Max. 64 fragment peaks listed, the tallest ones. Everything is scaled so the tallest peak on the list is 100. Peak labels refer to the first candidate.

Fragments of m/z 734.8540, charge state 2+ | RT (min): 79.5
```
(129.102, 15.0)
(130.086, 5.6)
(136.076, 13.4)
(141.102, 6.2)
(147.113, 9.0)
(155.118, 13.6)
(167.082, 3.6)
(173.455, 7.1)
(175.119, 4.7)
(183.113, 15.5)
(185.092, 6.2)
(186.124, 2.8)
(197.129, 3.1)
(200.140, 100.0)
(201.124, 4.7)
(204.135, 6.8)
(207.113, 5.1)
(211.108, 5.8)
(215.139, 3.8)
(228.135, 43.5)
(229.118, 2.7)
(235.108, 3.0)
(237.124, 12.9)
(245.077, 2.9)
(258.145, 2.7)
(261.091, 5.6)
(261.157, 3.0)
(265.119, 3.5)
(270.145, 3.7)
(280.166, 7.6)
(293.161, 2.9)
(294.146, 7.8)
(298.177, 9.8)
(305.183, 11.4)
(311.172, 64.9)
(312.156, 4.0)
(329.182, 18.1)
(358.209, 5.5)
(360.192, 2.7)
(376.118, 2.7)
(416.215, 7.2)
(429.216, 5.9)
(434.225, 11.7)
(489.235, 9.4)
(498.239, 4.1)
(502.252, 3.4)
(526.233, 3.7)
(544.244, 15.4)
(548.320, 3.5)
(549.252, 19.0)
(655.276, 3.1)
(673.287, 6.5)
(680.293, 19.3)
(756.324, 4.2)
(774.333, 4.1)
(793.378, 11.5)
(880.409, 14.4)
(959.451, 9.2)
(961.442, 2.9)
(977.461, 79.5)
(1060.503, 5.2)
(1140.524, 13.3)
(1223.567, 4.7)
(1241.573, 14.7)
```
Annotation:
147.113  y1 +K
204.135  y2 +G
305.183  y3 +T
434.225  y4 +E
549.252  y5 +D
680.293  y6 +M
793.378  y7 +L
880.409  y8 +S
977.461  y9 +P
489.235  y9 2+
1140.524  y10 +Y
1241.573  y11 +T
228.135  b2 +NI
329.182  b3 +T
129.102  y1-H2O
130.086  y1-NH3
186.124  y2-H2O
416.215  y4-H2O
959.451  y9-H2O
1223.567  y11-H2O
211.108  b2-NH3
311.172  b3-H2O
312.156  b3-NH3
200.140  a2
167.082  int(PS-H2O)
183.113  int(SL-H2O)
185.092  int(PS)
197.129  int(IT-H2O)
201.124  int(SL)
215.139  int(IT)
237.124  int(TY-CO)
245.077  int(DE)
265.119  int(TY)
280.166  int(PSL-H2O)
298.177  int(PSL)
376.118  int(MDE)
429.216  int(PSLM)
544.244  int(PSLMD)
673.287  int(PSLMDE)
136.076  imm(Y)
Match: NITYPSLMDETGK, 99%
Molecular formula: C63H101N15O23S
Calculated monoisotopic mass: 1467.6915 Da
Explained intensity: 85%
Species: Fusobacterium nucleatum
Order not shown by the fragments: N1-I2

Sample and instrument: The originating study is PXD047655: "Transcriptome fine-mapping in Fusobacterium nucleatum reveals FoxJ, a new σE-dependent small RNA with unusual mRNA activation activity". organism=Fusobacterium nucleatum subsp. nucleatum ATCC 23726. Recorded for this sample: strain: ATCC 23726; material: cells; genome: NZ_CP028109.1. The proteins underwent trypsin digestion. Data were collected with HCD fragmentation on Orbitrap Fusion.